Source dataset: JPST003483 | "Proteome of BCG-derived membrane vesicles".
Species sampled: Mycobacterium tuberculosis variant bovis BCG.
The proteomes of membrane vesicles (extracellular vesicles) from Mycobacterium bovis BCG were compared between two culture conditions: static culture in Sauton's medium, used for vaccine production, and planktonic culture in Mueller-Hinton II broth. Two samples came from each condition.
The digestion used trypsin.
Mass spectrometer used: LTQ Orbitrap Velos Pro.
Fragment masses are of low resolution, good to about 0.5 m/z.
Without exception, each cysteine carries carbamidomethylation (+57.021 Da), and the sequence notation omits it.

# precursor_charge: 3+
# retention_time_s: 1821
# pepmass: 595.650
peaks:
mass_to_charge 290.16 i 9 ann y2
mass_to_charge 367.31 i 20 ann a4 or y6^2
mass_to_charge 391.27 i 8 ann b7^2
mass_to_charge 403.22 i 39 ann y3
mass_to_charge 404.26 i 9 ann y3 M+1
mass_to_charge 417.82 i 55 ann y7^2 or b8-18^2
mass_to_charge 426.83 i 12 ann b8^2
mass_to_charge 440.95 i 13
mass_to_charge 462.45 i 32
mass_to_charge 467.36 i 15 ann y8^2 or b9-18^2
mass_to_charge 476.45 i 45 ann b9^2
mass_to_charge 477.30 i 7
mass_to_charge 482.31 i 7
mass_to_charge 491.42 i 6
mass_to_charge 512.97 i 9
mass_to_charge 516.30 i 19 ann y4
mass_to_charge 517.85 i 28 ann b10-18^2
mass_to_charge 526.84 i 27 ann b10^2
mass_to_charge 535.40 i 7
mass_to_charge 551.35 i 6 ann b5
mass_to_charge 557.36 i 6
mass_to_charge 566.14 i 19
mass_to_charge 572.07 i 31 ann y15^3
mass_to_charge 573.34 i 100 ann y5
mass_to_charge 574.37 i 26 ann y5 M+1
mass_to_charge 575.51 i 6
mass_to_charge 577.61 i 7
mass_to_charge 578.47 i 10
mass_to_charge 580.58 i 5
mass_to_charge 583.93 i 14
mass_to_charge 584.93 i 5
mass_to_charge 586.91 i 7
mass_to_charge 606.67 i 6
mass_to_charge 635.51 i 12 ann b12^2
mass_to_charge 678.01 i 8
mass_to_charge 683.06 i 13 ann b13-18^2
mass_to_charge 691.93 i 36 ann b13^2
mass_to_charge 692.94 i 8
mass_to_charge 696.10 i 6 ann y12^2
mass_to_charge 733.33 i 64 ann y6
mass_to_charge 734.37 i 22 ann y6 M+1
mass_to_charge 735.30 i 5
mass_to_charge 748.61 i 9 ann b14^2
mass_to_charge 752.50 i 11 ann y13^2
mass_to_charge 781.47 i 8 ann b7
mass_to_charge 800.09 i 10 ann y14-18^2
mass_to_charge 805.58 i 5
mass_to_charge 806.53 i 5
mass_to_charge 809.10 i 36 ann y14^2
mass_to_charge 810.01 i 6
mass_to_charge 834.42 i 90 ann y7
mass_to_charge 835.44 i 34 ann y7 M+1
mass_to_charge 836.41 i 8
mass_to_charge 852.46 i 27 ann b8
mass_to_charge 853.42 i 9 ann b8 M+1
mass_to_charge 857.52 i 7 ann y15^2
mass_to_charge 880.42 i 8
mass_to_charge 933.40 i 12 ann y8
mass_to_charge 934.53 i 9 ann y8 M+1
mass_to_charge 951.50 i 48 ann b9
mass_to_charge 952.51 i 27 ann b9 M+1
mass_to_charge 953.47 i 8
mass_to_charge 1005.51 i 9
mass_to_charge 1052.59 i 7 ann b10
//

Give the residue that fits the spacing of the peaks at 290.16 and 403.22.
A gap of 113.06 fits leucine or isoleucine (L/I), residue mass 113.08.

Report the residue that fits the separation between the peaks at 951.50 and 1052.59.
The gap comes to 101.09. The residue that fits is threonine (T), residue mass 101.05.

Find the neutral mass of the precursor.
First m/z − 1.00728, then × 3: 1783.928 Da.

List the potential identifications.
APLLRDDAVTCGLIDR (prob. 0.99)

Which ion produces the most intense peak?
The peak at m/z 573.34 is the ion y5, which here means the last 5 residues (GLIDR), charge 1+.

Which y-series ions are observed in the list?
y2, y3, y4, y5, y6, y7, y8, y12, y13, y14 and y15.